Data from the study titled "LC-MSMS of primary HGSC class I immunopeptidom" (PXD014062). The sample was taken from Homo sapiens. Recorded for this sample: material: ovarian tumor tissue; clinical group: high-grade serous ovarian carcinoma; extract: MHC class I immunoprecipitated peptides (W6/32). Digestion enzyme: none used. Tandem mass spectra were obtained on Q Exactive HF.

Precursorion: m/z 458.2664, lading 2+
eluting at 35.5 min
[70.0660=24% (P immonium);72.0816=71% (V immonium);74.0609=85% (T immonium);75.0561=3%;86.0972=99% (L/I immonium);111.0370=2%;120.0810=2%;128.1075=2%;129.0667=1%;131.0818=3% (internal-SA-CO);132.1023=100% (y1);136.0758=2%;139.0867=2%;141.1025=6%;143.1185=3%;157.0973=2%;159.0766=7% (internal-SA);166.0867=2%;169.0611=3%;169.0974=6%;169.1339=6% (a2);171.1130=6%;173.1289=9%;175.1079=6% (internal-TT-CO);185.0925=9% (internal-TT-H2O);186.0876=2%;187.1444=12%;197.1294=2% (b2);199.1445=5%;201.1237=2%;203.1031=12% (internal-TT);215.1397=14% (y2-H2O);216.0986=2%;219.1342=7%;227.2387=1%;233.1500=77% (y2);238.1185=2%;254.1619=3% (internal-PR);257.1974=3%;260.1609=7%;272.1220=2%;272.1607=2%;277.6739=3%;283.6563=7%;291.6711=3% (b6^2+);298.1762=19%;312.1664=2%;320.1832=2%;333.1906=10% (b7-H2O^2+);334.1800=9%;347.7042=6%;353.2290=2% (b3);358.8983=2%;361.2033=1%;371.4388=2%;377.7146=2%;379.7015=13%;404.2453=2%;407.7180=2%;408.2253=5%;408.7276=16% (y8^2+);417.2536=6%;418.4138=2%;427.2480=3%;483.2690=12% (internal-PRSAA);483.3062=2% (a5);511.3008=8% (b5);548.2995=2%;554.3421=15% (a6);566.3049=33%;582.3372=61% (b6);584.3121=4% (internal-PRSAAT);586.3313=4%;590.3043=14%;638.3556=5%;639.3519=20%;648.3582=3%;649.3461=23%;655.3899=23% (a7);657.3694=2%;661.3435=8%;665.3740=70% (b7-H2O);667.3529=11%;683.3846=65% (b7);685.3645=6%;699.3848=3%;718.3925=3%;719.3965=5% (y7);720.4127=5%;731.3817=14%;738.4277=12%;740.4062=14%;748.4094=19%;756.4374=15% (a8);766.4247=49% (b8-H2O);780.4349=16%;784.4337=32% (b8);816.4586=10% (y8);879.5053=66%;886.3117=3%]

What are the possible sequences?
VPRSAATTL - 99%

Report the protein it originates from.
Mucin-16 (MUC16, Q8WXI7), residues 3828 to 3836.

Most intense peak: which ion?
The identity of the m/z 132.1023 peak is y1: the last residue (L), charge 1+.